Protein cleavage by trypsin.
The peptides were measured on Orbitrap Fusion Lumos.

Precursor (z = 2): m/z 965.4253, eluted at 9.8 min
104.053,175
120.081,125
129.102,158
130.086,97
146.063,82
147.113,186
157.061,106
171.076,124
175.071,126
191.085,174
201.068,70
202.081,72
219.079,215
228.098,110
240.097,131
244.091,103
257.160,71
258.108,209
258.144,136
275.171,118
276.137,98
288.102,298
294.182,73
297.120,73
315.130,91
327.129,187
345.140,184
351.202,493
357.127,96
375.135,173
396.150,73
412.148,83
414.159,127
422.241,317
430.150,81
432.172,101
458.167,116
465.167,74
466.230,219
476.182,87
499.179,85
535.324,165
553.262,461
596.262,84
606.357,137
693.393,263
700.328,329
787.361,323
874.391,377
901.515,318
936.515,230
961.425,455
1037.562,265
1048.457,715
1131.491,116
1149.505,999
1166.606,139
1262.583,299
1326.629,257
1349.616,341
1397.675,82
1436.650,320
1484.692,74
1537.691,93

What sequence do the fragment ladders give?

The precursor has m/z 965.4253 and charge 2+, which gives a neutral mass of 1928.836 Da.

Starting from water plus a proton (19.018), the y series reads from the C-terminus:
y1 147.113: +128.095 = K
y2 294.182: +147.069 = F
y3 351.202: +57.020 = G
y4 466.230: +115.028 = D
y5 553.262: +87.032 = S
y6 700.328: +147.066 = F
y7 787.361: +87.033 = S
y8 874.391: +87.030 = S
y9 961.425: +87.034 = S
y10 1048.457: +87.032 = S
y11 1149.505: +101.048 = T
y12 1262.583: +113.078 = L/I
y13 1349.616: +87.033 = S
y14 1436.650: +87.034 = S
y15 1537.691: +101.041 = T
End of the y ladder to MH+: 392.15 = a gap, left open

Partial sequence: {392.15}TSSLTSSSSFSDGFK. Leu and Ile weigh the same, so both are written L.

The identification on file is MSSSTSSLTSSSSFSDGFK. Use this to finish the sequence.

MSSS weighs 392.137, for the gap of 392.15.
Its calculated mass is 1928.831 Da, and the precursor gives 1928.836.

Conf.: 99%
Assigned peaks:
104.053,imm M
120.081,imm F
129.102,y1-H2O
130.086,y1-NH3
147.113,y1
157.061,int(SS-H2O)
175.071,int(SS)
191.085,a2
201.068,b2-H2O
219.079,b2
288.102,b3-H2O
294.182,y2
351.202,y3
375.135,b4-H2O
466.230,y4
476.182,b5-H2O
553.262,y5
700.328,y6
787.361,y7
874.391,y8
961.425,y9
1048.457,y10
1131.491,y11-H2O
1149.505,y11
1262.583,y12
1349.616,y13
1436.650,y14
1537.691,y15